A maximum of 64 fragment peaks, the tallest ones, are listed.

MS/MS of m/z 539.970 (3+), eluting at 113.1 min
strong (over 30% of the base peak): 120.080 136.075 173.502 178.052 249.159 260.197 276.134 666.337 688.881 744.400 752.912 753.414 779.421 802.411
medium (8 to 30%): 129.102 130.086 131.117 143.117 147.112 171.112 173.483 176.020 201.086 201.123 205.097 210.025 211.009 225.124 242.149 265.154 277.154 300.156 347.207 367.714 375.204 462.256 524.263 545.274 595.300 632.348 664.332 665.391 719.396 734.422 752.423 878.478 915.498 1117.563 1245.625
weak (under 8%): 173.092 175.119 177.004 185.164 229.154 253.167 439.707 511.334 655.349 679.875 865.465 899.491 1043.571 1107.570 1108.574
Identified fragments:
y1+: 147.112
y2+: 260.197
y4+: 462.256
y7+: 719.396
y11+: 1107.570
y12++: 632.348
y13++: 688.881
y14++: 752.912
b2+: 242.149
b4+: 511.334
b10+: 1043.571
y1-H2O+: 129.102
y1-NH3+: 130.086
y11-H2O++: 545.274
y13-H2O++: 679.875
y14-NH3++: 744.400
b2-NH3+: 225.124
b7-H2O+: 734.422
b7-H2O++: 367.714
imm(F): 120.080
y14++ isotope: 753.414
y11+ isotope: 1108.574
Best hit: LQIRPGSFSGLSDLK (99%)
PTMs: none
Elemental formula: C72H120N20O22
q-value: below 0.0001
Protein match: Toll-like receptor 7 (Tlr7, P58681)
Neutral mass: 1616.888 Da
Order not fixed by the main ion series: P5-F8, S9-G10, S12-D13
Looks chimeric with: EAVLAAYWR (2+), giving y1+ 175.119, b2+ 201.086, b3+ 300.156, y3+ 524.263, y4+ 595.300, y5+ 666.337, y6+ 779.421

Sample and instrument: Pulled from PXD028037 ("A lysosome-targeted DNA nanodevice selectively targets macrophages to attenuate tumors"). The sample originates from Mus musculus. The proteins were cleaved with trypsin. Precursors were fragmented using HCD; instrument: Orbitrap Fusion Lumos.